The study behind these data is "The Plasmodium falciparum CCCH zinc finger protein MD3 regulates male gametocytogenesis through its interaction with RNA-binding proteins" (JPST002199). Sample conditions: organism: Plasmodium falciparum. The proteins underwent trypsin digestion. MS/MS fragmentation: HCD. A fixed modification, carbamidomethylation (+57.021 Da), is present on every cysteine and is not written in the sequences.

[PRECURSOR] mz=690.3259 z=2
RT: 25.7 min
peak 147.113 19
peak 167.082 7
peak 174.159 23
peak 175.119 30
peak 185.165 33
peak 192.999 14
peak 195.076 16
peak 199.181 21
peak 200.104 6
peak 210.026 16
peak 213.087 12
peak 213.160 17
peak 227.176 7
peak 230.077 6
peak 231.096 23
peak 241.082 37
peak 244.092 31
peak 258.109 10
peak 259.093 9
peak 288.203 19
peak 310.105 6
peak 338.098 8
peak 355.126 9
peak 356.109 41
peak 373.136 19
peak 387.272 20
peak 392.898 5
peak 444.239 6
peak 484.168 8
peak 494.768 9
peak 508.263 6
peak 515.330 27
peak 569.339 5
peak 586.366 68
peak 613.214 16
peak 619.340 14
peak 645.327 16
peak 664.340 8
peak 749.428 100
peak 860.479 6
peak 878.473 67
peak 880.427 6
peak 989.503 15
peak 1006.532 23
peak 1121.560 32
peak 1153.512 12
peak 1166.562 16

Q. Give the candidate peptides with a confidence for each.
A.
#1 EEDQEYAQVLR: 99%

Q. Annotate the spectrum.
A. 175.119: y1 | 185.165: internal-VL-CO | 200.104: internal-AQ | 213.160: internal-VL | 231.096: a2 | 241.082: b2-H2O | 244.092: internal-DQ | 258.109: internal-QE | 259.093: b2 | 288.203: y2 | 355.126: internal-EDQ-H2O | 356.109: b3-H2O | 373.136: internal-EDQ | 387.272: y3 | 484.168: b4-H2O | 494.768: y8-H2O²⁺ | 515.330: y4 | 569.339: y5-NH3 | 586.366: y5 | 613.214: b5-H2O | 749.428: y6 | 878.473: y7 | 989.503: y8-NH3 | 1006.532: y8 | 1121.560: y9

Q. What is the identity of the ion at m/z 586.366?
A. m/z 586.366 is assigned as y5, that is, the last 5 residues (AQVLR), charge 1+.